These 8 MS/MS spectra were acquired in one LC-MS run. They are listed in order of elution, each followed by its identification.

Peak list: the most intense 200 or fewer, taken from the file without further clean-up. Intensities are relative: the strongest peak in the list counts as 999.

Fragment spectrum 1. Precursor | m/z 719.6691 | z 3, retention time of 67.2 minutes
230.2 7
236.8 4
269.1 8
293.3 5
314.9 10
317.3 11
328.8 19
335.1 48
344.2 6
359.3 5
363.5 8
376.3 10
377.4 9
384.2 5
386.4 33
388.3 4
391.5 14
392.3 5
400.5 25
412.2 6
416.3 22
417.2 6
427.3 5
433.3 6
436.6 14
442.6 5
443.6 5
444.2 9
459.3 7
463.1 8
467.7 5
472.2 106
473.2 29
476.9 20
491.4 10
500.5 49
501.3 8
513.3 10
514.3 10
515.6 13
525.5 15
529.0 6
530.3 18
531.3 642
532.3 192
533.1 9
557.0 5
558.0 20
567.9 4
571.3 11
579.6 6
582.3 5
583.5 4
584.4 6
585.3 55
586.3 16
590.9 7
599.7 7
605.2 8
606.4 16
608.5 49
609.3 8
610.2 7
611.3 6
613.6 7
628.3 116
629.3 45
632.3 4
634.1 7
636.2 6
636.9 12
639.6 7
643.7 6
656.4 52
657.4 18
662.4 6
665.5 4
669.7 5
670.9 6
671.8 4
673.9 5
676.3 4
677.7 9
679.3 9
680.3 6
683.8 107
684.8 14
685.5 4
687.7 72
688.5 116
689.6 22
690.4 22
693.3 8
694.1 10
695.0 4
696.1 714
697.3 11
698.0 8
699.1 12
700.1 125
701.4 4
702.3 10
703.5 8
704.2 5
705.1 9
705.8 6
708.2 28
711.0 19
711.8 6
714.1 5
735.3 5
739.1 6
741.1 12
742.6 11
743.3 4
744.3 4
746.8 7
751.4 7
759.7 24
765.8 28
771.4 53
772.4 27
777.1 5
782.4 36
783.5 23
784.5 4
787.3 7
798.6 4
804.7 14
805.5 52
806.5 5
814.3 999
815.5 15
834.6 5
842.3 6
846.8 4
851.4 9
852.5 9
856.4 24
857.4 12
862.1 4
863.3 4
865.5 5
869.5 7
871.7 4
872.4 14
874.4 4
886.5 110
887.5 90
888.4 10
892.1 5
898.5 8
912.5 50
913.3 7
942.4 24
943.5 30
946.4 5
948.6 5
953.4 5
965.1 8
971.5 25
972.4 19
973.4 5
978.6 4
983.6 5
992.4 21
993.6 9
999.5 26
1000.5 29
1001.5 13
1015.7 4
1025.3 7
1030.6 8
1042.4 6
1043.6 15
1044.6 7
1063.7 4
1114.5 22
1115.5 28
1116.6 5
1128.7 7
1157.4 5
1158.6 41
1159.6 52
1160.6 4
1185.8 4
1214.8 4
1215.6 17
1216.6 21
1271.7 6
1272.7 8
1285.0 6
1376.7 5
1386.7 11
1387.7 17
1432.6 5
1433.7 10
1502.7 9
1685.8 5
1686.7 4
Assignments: 335.1 = y2 +C(cam)R | 472.2 = y3 +H | 585.3 = y4 +L | 656.4 = y5 +A | 771.4 = y6 +D | 386.4 = y6++ | 886.5 = y7 +D | 999.5 = y8 +I | 500.5 = y8++ | 1114.5 = y9 +D | 688.5 = y11++ +C(cam)T | 814.3 = y14++ +PPG | 416.3 = b2 +(tmt)-SV | 531.3 = b3 +D | 628.3 = b4 +P | 782.4 = b6 +PG | 942.4 = b7 +C(cam) | 1158.6 = b9 +TD | 417.2 = b2 M+1 | 473.2 = y3 M+1 | 532.3 = b3 M+1 | 586.3 = y4 M+1 | 629.3 = b4 M+1 | 657.4 = y5 M+1 | 772.4 = y6 M+1 | 783.5 = b6 M+1
Rank 1: (tmt)-SVDPPGC(cam)TDIDDALHC(cam)R [confident, 99%]
Molecular formula: C85[13C]4H142N25[15N]O32S2; Calculated mass: 2155.9829 Da; Precursor neutral mass: 2155.985 Da

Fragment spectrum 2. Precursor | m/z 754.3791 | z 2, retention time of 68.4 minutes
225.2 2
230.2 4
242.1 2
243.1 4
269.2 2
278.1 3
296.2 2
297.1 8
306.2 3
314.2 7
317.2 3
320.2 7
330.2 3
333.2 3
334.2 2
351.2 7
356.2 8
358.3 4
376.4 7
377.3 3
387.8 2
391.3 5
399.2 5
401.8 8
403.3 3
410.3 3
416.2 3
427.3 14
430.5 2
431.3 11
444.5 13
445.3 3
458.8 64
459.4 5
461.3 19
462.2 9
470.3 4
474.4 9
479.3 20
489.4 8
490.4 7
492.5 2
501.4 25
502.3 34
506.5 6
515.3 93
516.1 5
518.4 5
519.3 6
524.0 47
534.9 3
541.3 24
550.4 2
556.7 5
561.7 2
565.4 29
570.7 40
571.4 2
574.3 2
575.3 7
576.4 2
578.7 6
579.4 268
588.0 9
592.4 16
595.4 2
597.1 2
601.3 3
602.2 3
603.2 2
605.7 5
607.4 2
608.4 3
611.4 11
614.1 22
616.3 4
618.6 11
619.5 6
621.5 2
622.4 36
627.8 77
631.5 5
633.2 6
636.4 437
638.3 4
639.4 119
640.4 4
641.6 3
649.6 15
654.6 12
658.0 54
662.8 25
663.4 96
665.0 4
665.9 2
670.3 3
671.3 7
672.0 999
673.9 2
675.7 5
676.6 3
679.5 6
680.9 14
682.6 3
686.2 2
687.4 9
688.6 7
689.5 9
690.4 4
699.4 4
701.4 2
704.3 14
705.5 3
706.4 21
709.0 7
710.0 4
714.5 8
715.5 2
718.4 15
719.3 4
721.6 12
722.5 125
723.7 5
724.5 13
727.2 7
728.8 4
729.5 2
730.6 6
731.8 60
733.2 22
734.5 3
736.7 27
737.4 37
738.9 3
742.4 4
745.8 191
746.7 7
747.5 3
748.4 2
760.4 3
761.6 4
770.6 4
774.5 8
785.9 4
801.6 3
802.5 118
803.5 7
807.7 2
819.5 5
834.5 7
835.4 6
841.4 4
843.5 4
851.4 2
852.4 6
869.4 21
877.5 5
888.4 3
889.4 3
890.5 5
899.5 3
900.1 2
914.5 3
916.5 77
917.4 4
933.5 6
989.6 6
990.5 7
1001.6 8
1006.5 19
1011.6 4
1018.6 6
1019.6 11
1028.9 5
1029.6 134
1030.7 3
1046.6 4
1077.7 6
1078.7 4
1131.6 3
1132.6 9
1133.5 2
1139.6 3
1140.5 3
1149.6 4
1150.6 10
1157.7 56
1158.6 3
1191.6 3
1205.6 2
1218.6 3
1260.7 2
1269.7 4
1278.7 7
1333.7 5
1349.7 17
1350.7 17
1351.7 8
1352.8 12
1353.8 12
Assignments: 706.4 = y6 | 869.4 = y7 +Y | 502.3 = b3 +(tmt)-SNA | 639.4 = b4 +H | 802.5 = b5 +Y | 916.5 = b6 +N | 458.8 = b6++ | 1029.6 = b7 +L | 515.3 = b7++ | 1157.7 = b8 +Q | 579.4 = b8++ | 636.4 = b9++ +N | 672.0 = b10++ +A | 622.4 = b4-NH3 | 640.4 = b4 M+1 | 803.5 = b5 M+1 | 917.4 = b6 M+1 | 1030.7 = b7 M+1 | 1158.6 = b8 M+1
Rank 1: (tmt)-SNAHYNLQNAF [confident, 99%]
Molecular formula: C64[13C]4H99N18[15N]O20; Calculated mass: 1506.7418 Da; Precursor neutral mass: 1506.744 Da

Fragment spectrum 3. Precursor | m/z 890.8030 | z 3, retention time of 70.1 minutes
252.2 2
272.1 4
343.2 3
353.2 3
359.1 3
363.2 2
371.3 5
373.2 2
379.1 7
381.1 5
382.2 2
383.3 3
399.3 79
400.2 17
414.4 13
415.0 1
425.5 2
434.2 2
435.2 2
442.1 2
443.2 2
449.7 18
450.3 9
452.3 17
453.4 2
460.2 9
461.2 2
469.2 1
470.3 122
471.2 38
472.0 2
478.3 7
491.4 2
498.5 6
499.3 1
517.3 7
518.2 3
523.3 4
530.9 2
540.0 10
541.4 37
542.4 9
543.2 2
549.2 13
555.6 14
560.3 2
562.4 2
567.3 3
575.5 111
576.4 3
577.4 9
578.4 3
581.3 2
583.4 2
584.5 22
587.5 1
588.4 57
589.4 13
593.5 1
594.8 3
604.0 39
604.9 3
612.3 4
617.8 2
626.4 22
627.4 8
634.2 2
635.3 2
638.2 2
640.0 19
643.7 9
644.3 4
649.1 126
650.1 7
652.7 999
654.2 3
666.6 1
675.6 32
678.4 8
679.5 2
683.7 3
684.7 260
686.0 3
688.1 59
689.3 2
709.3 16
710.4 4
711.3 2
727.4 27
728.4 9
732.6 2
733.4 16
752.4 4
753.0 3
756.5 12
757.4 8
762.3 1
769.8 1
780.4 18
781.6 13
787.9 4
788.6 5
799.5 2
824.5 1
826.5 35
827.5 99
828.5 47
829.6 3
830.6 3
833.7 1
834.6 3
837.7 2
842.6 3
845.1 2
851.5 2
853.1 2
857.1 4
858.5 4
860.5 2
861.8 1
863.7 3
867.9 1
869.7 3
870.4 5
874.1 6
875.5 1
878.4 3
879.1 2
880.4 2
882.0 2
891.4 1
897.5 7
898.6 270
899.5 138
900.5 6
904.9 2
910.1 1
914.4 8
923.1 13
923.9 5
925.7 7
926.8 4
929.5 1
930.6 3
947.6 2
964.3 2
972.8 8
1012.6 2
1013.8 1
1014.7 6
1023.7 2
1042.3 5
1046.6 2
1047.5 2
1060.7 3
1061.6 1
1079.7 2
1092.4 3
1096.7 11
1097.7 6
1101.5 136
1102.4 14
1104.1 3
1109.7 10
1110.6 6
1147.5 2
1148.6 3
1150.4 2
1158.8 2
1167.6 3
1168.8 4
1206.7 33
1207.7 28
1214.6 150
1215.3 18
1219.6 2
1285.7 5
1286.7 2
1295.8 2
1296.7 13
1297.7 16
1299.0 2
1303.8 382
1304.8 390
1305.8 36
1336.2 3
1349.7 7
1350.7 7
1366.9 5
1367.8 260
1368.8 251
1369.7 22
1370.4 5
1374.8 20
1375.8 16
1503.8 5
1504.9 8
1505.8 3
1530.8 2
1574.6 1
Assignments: 470.3 = y4 | 626.4 = y5 +R | 727.4 = y6 +T | 826.5 = y7 +V | 1206.7 = y11 | 604.0 = y11++ | 1303.8 = y12 +P | 652.7 = y12++ | 1374.8 = y13 +A | 688.1 = y13++ | 588.4 = b4 | 827.5 = b7 +PAA | 898.6 = b8 +A | 584.5 = b11++ +PTA | 649.1 = b12++ +E | 1367.8 = b13 +A | 684.7 = b13++ | 1101.5 = b21++ | 1214.6 = b23++ +PE | 575.5 = b11-H2O++ | 675.6 = b13-H2O++ | 471.2 = y4 M+1 | 589.4 = b4 M+1 | 627.4 = y5 M+1 | 728.4 = y6 M+1 | 828.5 = b7 M+1 | 899.5 = b8 M+1 | 1207.7 = y11 M+1 | 1304.8 = y12 M+1 | 1368.8 = b13 M+1 | 1375.8 = y13 M+1
Rank 1: (tmt)-ESAAPAAAPTAEAPPPSVVTRPEPQ [confident, 99%]
Molecular formula: C114[13C]4H189N30[15N]O39; Calculated mass: 2669.3863 Da; Precursor neutral mass: 2669.387 Da

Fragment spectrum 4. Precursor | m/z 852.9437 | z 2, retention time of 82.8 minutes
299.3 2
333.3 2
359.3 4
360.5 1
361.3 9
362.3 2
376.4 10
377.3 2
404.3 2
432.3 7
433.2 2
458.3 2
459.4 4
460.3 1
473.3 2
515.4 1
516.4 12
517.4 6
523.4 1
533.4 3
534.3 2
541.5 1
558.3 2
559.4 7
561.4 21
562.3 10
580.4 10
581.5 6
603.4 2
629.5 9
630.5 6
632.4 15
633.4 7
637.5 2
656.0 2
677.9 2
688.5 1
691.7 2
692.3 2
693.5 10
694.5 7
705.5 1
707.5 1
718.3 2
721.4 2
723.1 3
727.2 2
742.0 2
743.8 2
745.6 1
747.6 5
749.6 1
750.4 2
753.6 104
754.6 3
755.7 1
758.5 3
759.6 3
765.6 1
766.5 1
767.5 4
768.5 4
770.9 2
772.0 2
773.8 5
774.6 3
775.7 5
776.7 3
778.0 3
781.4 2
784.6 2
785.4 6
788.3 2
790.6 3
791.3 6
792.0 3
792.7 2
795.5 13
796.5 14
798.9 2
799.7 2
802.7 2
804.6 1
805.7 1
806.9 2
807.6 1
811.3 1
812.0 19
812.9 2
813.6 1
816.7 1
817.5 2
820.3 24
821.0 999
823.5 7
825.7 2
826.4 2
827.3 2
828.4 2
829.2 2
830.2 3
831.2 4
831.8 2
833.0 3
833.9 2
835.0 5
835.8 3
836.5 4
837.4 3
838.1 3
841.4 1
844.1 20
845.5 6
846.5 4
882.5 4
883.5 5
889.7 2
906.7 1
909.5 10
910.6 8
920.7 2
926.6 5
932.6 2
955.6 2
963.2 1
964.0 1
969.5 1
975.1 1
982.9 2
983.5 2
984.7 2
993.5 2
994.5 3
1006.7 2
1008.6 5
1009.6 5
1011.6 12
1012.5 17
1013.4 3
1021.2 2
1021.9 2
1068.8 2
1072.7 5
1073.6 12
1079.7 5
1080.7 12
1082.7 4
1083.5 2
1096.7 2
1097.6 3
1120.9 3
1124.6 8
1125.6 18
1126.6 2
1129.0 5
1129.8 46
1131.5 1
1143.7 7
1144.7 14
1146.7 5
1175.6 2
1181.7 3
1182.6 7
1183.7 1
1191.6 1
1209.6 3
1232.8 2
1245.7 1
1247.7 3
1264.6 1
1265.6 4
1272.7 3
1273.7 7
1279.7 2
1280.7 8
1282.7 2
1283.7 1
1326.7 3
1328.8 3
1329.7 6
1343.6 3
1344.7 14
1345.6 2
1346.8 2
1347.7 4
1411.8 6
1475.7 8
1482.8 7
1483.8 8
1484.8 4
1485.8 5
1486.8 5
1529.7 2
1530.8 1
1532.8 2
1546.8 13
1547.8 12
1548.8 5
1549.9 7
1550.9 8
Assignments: 561.4 = b3 +(tmt)-MAE | 562.3 = b3 M+1
Rank 1: (tmt)-MAEAYSEIGM(ox)K(tmt) picked at isotope +1 [fairly confident, 90%]
Molecular formula: C68[13C]8H124N14[15N]2O23S2; Calculated mass: 1702.8676 Da; Precursor neutral mass: 1703.873 Da (M+1 peak)

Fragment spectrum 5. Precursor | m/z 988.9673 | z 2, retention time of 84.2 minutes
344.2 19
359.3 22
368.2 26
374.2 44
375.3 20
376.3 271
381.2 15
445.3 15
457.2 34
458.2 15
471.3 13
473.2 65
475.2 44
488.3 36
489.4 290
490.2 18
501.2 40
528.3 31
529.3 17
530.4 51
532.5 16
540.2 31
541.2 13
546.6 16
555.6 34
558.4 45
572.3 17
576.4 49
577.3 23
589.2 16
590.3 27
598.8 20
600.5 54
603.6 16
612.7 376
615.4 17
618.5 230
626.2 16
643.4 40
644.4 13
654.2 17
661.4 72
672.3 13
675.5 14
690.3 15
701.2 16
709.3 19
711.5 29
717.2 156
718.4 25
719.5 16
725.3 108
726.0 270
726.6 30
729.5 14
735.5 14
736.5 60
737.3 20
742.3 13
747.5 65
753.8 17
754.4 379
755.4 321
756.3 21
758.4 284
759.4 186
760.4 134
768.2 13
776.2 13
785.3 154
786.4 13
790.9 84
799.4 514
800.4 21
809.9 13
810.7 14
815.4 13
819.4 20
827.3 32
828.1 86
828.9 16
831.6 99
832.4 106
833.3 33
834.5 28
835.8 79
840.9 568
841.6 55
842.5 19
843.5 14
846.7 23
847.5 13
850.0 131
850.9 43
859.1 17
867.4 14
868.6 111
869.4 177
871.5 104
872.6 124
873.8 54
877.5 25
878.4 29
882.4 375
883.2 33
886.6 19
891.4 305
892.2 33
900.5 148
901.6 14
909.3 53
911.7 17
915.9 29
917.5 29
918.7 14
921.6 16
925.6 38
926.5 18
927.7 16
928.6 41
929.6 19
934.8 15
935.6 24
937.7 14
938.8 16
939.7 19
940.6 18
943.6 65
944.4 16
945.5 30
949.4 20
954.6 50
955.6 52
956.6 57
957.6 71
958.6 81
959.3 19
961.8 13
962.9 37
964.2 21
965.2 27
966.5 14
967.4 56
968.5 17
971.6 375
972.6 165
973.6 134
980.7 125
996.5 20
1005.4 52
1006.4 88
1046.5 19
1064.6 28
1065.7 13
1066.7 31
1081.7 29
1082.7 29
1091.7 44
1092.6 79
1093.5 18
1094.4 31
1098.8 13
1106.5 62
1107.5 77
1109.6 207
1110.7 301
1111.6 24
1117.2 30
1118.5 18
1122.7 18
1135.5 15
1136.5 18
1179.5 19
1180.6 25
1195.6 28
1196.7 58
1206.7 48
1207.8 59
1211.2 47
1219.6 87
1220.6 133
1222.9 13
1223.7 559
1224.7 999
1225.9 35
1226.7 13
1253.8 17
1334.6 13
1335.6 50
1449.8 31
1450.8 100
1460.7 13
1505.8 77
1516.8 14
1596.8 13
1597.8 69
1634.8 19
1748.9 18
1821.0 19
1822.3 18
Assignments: 528.3 = y4 | 754.4 = y6 +PE | 868.6 = y7 +N | 1005.4 = y8 +H | 1106.5 = y9 +T | 1219.6 = y10 +L | 473.2 = b2 +(tmt)-NE | 530.4 = b3 +G | 643.4 = b4 +I | 758.4 = b5 +D | 871.5 = b6 +L | 1109.6 = b8 +TH | 1223.7 = b9 +N | 612.7 = b9++ | 1449.8 = b11 +PE | 725.3 = b11++ | 799.4 = b12++ +F | 954.6 = b7-H2O | 955.6 = b7-NH3 | 1091.7 = b8-H2O | 1092.6 = b8-NH3 | 1206.7 = b9-NH3 | 1081.7 = a8 | 644.4 = b4 M+1 | 1093.5 = b8-NH3 M+1
Rank 1: (tmt)-NEGIDLTHNPEFTTC(cam) [confident, 99%]
Molecular formula: C81[13C]4H130N21[15N]O30S; Calculated mass: 1975.9148 Da; Precursor neutral mass: 1975.920 Da

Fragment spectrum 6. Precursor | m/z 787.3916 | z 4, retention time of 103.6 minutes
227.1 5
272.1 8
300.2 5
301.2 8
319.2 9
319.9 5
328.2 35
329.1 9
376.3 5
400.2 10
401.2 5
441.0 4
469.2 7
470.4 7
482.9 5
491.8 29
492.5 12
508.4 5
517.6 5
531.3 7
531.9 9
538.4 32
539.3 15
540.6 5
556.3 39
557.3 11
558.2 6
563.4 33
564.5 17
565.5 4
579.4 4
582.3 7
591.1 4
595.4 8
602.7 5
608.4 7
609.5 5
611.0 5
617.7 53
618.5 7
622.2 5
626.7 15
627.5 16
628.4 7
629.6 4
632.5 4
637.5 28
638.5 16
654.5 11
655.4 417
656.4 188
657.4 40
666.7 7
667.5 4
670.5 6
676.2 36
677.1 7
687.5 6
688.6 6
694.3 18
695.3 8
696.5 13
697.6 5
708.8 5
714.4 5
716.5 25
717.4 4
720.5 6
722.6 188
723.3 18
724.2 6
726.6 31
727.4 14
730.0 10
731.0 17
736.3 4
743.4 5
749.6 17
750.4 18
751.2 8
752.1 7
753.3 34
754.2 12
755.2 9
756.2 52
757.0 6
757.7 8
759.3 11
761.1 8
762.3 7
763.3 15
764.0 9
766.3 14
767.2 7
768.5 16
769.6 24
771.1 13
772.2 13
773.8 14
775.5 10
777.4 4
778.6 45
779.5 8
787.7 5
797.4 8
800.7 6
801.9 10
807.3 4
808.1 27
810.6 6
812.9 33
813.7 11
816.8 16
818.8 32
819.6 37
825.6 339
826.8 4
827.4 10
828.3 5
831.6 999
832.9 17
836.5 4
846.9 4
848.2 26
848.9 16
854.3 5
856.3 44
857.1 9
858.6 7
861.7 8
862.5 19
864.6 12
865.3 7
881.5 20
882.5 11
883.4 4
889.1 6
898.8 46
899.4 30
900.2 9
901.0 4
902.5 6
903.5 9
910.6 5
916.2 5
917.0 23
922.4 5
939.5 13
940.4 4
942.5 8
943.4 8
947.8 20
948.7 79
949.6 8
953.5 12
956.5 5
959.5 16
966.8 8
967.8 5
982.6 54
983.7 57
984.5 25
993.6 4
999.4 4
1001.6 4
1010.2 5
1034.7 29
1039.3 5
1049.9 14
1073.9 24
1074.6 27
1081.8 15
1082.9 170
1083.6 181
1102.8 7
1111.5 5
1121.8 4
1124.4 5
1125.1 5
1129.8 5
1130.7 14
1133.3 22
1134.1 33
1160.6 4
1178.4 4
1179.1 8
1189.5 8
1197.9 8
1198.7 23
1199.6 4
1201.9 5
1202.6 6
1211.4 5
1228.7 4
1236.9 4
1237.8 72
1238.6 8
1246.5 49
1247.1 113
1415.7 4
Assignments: 563.4 = y4 | 848.2 = y14++ | 983.7 = y17++ +AVT | 1082.9 = y19++ +PT | 1133.3 = y20++ +T | 917.0 = y25+++ | 556.3 = b4 | 655.4 = b5 +V | 881.5 = b7 +PE | 982.6 = b8 +T | 538.4 = b4-H2O | 637.5 = b5-H2O | 539.3 = b4-H2O M+1 | 557.3 = b4 M+1 | 656.4 = b5 M+1 | 882.5 = b7 M+1
Rank 1: (tmt)-APASVPETPTAVTAPHSSSWDTYYQPR picked at isotope +1 [fairly confident, 95%]
Molecular formula: C138[13C]4H210N35[15N]O45; Calculated mass: 3144.5355 Da; Precursor neutral mass: 3145.537 Da (M+1 peak)

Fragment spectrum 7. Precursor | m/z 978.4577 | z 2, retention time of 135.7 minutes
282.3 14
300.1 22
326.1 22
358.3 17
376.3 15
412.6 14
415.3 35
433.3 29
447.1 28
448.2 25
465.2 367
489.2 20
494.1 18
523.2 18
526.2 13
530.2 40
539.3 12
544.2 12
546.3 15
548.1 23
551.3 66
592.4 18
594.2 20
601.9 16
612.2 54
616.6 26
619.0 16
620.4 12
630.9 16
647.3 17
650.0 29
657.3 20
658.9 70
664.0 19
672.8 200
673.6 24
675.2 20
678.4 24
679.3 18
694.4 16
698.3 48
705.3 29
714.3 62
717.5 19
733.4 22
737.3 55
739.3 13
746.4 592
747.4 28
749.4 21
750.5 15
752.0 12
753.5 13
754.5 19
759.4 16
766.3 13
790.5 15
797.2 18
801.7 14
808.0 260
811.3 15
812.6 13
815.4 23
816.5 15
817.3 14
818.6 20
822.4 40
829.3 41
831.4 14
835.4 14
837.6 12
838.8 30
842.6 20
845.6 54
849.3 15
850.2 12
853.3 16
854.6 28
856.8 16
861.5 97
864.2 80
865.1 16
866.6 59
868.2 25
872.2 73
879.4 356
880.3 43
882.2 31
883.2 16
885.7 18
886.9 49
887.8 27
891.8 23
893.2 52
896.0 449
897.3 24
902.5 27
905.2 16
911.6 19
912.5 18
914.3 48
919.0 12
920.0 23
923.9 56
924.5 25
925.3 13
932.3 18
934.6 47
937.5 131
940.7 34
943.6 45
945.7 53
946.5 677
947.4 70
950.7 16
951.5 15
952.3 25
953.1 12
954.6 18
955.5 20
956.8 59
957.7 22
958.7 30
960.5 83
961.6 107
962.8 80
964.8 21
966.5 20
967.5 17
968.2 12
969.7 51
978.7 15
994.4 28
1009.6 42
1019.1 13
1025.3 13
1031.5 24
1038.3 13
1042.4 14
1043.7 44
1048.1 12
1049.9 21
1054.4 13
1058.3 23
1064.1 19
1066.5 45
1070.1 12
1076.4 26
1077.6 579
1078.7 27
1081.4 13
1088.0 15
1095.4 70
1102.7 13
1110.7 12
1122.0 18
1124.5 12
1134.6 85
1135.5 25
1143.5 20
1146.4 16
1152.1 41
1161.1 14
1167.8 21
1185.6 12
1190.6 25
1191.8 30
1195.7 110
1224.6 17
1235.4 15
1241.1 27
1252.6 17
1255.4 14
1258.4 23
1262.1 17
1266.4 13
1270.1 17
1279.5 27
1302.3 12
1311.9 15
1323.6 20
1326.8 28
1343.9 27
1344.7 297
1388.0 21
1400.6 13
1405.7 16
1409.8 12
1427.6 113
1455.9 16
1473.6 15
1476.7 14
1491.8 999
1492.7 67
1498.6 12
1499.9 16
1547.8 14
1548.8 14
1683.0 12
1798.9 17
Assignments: 465.2 = y4 | 612.2 = y5 +M(ox) | 822.4 = y7 +PL | 879.4 = y8 +G | 994.4 = y9 +D | 815.4 = y14++ | 551.3 = b3 +(tmt)-PSH | 698.3 = b4 +F | 861.5 = b5 +Y | 1077.6 = b7 +TD | 1134.6 = b8 +G | 1344.7 = b10 +PL | 672.8 = b10++ | 1491.8 = b11 +M(ox) | 746.4 = b11++ | 896.0 = b14++ +PSD | 594.2 = y5-H2O | 934.6 = a6 | 880.3 = y8 M+1 | 1078.7 = b7 M+1 | 1135.5 = b8 M+1 | 1492.7 = b11 M+1
Rank 1: (tmt)-PSHFYTDGPLM(ox)PSDF [confident, 99%]
Molecular formula: C87[13C]4H127N18[15N]O27S; Calculated mass: 1954.8974 Da; Precursor neutral mass: 1954.901 Da

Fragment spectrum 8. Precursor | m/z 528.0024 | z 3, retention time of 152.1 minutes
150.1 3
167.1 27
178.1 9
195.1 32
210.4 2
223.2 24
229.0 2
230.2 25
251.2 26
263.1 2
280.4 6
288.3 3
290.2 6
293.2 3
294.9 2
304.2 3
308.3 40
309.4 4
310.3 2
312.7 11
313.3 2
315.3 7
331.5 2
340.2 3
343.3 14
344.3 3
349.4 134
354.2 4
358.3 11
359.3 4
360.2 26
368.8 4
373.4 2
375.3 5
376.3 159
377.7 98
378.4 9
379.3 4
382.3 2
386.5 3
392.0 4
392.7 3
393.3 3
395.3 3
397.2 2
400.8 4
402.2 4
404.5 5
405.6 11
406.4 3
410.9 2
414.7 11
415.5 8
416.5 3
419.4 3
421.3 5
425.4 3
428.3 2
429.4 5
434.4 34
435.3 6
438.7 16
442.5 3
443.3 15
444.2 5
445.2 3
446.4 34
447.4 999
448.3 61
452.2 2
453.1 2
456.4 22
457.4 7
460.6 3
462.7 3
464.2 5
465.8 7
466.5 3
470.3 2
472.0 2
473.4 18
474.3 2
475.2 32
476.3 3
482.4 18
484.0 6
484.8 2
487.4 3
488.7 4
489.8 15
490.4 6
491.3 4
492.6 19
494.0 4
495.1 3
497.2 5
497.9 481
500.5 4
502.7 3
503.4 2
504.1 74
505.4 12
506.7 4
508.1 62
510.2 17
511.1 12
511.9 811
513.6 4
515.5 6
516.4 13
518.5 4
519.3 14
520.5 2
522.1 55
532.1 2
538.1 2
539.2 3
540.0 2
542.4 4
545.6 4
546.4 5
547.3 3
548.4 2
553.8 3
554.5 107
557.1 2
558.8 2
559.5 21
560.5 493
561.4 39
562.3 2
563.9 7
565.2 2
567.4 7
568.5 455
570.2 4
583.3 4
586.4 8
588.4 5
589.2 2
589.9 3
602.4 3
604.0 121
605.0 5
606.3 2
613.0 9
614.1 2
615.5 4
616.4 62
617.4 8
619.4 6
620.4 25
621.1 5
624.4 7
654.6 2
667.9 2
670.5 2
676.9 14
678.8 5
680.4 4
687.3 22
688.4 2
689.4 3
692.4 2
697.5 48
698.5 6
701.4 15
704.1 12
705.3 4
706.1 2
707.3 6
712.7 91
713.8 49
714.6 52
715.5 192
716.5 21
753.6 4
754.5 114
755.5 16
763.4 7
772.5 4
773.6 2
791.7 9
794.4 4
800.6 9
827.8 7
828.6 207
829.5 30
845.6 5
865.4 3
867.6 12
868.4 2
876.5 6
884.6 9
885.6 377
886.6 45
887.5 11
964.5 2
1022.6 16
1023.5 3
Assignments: 376.3 = y1 +K(tmt) | 447.4 = y2 +A | 560.5 = y3 +I | 349.4 = y4++ +H | 754.5 = y5 +G | 377.7 = y5++ | 620.4 = y9++ | 456.4 = b2 +(tmt)-IL | 616.4 = b3 +C(cam) | 715.5 = b4 +V | 828.6 = b5 +I | 885.6 = b6 +G | 511.9 = b7++ +H | 568.5 = b8++ +I | 604.0 = b9++ +A | 559.5 = b8-H2O++ | 522.1 = parent-H2O+++ | 448.3 = y2 M+1 | 457.4 = b2 M+1 | 561.4 = y3 M+1 | 617.4 = b3 M+1 | 716.5 = b4 M+1 | 755.5 = y5 M+1 | 829.5 = b5 M+1 | 886.6 = b6 M+1
Rank 1: (tmt)-ILC(cam)VIGHIAK(tmt) [confident, 99%]
Molecular formula: C67[13C]8H130N16[15N]2O16S; Calculated mass: 1580.9842 Da; Precursor neutral mass: 1580.985 Da

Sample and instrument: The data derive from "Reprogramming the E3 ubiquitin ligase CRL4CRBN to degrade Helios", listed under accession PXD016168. Sample: Homo sapiens. Recorded for this sample: run type: fraction series; strain: Jurkat; material: cells; health: T-cell acute lymphoblastic leukemia cell line; time: 4 hours; tmt channels: vehicle (DMSO) x3, ALV1 1 µM, ALV2 1 µM; fraction: 8. Digestion enzyme: trypsin. Fragment spectra were generated by CID and measured on Orbitrap Fusion Lumos. Fragment tolerance: 0.5 m/z.